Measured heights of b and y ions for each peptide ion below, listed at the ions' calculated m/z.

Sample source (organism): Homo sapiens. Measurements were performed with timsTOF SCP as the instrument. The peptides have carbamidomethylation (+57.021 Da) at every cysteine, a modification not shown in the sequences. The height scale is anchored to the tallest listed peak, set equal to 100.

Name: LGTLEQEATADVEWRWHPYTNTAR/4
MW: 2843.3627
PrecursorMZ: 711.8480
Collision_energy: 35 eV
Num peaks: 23
246.156 59 y2
272.160 62 b3
385.245 50 b4
411.709 87 y7²⁺
461.247 78 y4
514.287 34 b5
562.294 100 y5
573.278 32 y9²⁺
651.329 69 y10²⁺
725.358 86 y6
744.368 50 y11²⁺
771.388 69 b7
808.889 50 y12²⁺
822.410 50 y7
842.425 43 b8
858.424 67 y13²⁺
915.937 85 y14²⁺
943.473 56 b9
951.456 52 y15²⁺
959.469 9 y8
1001.980 50 y16²⁺
1037.498 49 y17²⁺
1102.019 48 y18²⁺

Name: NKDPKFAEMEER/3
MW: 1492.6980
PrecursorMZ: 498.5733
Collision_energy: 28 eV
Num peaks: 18
243.145 48 b2
304.162 64 y2
358.172 81 b3
365.698 63 b6²⁺
382.666 50 y6²⁺
433.204 48 y3
455.225 33 b4
465.738 73 b8²⁺
520.247 59 y8²⁺
564.245 57 y4
568.774 100 y9²⁺
583.320 9 b5
626.287 50 y10²⁺
693.287 41 y5
730.388 20 b6
764.324 80 y6
801.425 20 b7
911.393 69 y7

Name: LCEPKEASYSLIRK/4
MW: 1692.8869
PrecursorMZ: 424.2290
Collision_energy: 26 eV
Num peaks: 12
303.214 26 y2
403.165 37 b3
416.298 45 y3
469.277 28 y8²⁺
529.382 23 y4
597.846 23 y10²⁺
616.414 100 y5
779.477 37 y6
866.509 37 y7
915.424 32 b8
937.547 6 y8
1194.684 22 y10

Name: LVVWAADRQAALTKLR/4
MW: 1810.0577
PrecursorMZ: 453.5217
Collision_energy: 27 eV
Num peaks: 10
517.346 100 y4
528.835 92 y9²⁺
621.867 80 y11²⁺
630.430 11 y5
640.382 34 b6
657.386 96 y12²⁺
701.467 33 y6
750.426 49 y13²⁺
755.409 42 b7
900.562 75 y8

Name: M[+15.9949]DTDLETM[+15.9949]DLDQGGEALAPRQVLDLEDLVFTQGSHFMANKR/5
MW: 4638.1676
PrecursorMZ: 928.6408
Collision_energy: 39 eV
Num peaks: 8
263.070 47 b2
479.144 37 b4
592.228 47 b5
712.349 100 y12²⁺
721.271 20 b6
761.883 30 y13²⁺
822.319 29 b7
1084.381 25 b9

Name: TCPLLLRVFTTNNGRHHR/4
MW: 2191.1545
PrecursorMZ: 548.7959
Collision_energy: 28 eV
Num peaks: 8
312.178 64 y2
449.237 74 y3
472.222 36 b4
620.308 78 y10²⁺
662.359 99 y5
669.842 100 y11²⁺
698.391 74 b6
708.887 42 b12²⁺

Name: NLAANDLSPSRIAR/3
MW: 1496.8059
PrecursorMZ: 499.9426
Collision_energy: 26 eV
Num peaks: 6
450.275 17 y8²⁺
507.788 80 y9²⁺
564.810 48 y10²⁺
600.328 31 y11²⁺
602.373 28 y5
635.847 100 y12²⁺

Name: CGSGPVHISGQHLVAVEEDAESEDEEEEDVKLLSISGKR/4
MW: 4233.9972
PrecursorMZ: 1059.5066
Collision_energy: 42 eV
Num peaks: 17
360.235 89 y3
362.113 66 b4
447.267 47 y4
501.327 100 y9²⁺
560.352 47 y5
609.278 78 b12²⁺
647.383 32 y6
665.820 67 b13²⁺
715.354 76 b14²⁺
750.872 32 b15²⁺
808.377 66 b8
866.460 99 y15²⁺
988.495 54 y17²⁺
1001.647 29 y9
1080.489 32 b11
1132.050 100 y20²⁺
1344.785 28 y12

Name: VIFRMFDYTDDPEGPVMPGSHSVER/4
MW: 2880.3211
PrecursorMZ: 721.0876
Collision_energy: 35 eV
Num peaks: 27
304.162 31 y2
314.164 96 y5²⁺
360.228 25 b3
386.191 77 y7²⁺
403.230 40 y3
434.717 100 y8²⁺
490.262 46 y4
500.237 56 y9²⁺
536.768 55 b8²⁺
598.298 63 y11²⁺
627.321 36 y5
647.370 35 b5
691.330 37 y13²⁺
702.319 48 b11²⁺
714.353 62 y6
739.856 94 y14²⁺
750.845 52 b12²⁺
771.374 55 y7
794.438 45 b6
797.370 43 y15²⁺
843.877 67 b14²⁺
854.883 65 y16²⁺
868.427 73 y8
892.403 37 b15²⁺
909.465 49 b7
999.468 40 y9
1289.591 30 b23²⁺

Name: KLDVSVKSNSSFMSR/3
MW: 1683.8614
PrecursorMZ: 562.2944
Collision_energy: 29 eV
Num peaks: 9
393.191 97 y3
456.282 76 b4
540.260 58 y4
543.314 36 b5
642.382 65 b6
664.835 100 y12²⁺
714.324 12 y6
722.348 75 y13²⁺
915.399 69 y8

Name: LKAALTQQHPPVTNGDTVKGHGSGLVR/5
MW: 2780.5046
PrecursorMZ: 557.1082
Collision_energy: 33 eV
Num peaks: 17
242.186 42 b2
313.223 25 b3
444.293 22 y4
455.764 91 y9²⁺
496.288 100 b9²⁺
531.325 48 y5
555.823 73 y11²⁺
588.346 20 y6
598.392 27 b6
613.336 50 y12²⁺
693.399 84 b13²⁺
725.405 60 y7
726.451 61 b7
749.392 32 y15²⁺
782.427 57 y8
847.453 32 y17²⁺
910.522 34 y9